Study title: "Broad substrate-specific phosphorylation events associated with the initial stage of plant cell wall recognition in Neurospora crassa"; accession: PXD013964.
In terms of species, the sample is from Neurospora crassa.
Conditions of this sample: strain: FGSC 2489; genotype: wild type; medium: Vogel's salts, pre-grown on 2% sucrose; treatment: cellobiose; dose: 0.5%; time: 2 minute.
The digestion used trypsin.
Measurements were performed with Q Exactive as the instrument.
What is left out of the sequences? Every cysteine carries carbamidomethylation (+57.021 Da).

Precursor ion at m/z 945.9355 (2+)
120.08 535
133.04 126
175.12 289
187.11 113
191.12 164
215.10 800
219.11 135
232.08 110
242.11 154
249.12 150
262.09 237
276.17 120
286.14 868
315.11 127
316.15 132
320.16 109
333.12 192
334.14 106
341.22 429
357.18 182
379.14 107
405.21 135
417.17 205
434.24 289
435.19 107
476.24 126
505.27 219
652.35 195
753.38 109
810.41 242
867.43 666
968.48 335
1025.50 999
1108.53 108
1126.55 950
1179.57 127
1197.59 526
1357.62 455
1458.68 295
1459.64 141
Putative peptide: VDAFTCATGTGGTFAGTTR
Probability correct: 99%
Modifications: only the fixed ones; Elemental formula: C79H123N23O29S; Theoretical neutral mass: 1889.8578 Da; Mass error: -0.7 ppm; Share of listed intensity explained: 87%; Backbone bonds with an ion: 16 of 18; Precursor neutral mass: 1889.856 Da
Labelled peaks:
120.08 535 imm. F
133.04 126 imm. C(cam)
175.12 289 y1
187.11 113 a2
191.12 164 int AF-CO
215.10 800 b2
219.11 135 int AF
232.08 110 int CA
242.11 154 unknown
249.12 150 int FT
262.09 237 int TC
276.17 120 y2
286.14 868 b3
315.11 127 int TCA-H2O
316.15 132 unknown
320.16 109 int AFT
333.12 192 int TCA
334.14 106 int DAF
341.22 429 unknown
357.18 182 unknown
379.14 107 unknown
405.21 135 unknown
417.17 205 unknown
434.24 289 y4
435.19 107 int DAFT
476.24 126 y10-NH3 2+
505.27 219 y5
652.35 195 y6
753.38 109 y7
810.41 242 y8
867.43 666 y9
968.48 335 y10
1025.50 999 y11
1108.53 108 y12-H2O
1126.55 950 y12
1179.57 127 y13-H2O
1197.59 526 y13
1357.62 455 y14
1458.68 295 y15
1459.64 141 unknown